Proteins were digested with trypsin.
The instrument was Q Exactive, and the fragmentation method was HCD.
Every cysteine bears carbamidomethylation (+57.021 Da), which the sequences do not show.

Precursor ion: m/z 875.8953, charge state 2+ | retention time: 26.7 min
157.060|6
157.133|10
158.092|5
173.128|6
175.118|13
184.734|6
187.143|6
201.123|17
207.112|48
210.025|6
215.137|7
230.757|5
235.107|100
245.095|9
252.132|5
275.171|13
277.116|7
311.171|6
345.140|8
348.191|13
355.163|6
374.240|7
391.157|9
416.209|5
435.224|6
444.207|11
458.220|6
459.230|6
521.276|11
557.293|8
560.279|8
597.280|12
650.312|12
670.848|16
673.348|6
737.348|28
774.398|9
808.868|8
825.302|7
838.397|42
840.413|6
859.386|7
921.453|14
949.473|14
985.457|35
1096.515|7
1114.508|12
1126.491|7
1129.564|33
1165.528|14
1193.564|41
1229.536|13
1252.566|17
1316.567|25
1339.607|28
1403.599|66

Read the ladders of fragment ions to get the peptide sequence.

A neutral mass of 1749.776 Da follows from the precursor at m/z 875.8953 with charge 2+.

With water plus a proton (19.018) as the starting point, the y ladder from the C-terminus reads:
y(n) 275.171: +256.153 = maybe K + Q; order not shown
y(n) 374.240: +99.069 = V
y(n) 521.276: +147.036 = M(+15.99)
y(n) 650.312: +129.036 = E
y(n) 737.348: +87.036 = S
y(n) 838.397: +101.049 = T
y(n) 985.457: +147.060 = F
y(n) 1114.508: +129.051 = E
y(n) 1229.536: +115.028 = D
y(n) 1316.567: +87.031 = S
y(n) 1403.599: +87.032 = S
Last y ion to whole peptide (MH+): 347.18 = a gap (residues unknown)

For the b series, read from the N-terminus and start from a proton (1.007):
b2 235.107: +234.100 = maybe A + Y, or F + S, or H + P; order not shown
b3 348.191: +113.084 = L/I
b4 435.224: +87.033 = S

Partial sequence: (234.100 Da)LSSDEFTSEM(+15.99)V(256.153 Da). Leu and Ile weigh the same, so both are written L.

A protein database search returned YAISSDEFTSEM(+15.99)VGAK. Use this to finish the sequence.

The gap of 234.100 is YA, calculated 234.100.
The gap of 256.153 is GAK, calculated 256.154.
Whole peptide: calculated 1749.777 Da, measured 1749.776.

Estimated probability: 99%
Assigned peaks: 201.12 is y2-NH3; 207.11 is a2; 235.11 is b2; 275.17 is y3; 277.12 is internal EF; 348.19 is b3; 374.24 is y4; 435.22 is b4; 521.28 is y5; 650.31 is y6; 673.35 is y7-CH4SO; 737.35 is y7; 774.40 is y8-CH4SO; 838.40 is y8; 985.46 is y9; 1114.51 is y10; 1229.54 is y11; 1252.57 is y12-CH4SO; 1316.57 is y12; 1339.61 is y13-CH4SO; 1403.60 is y13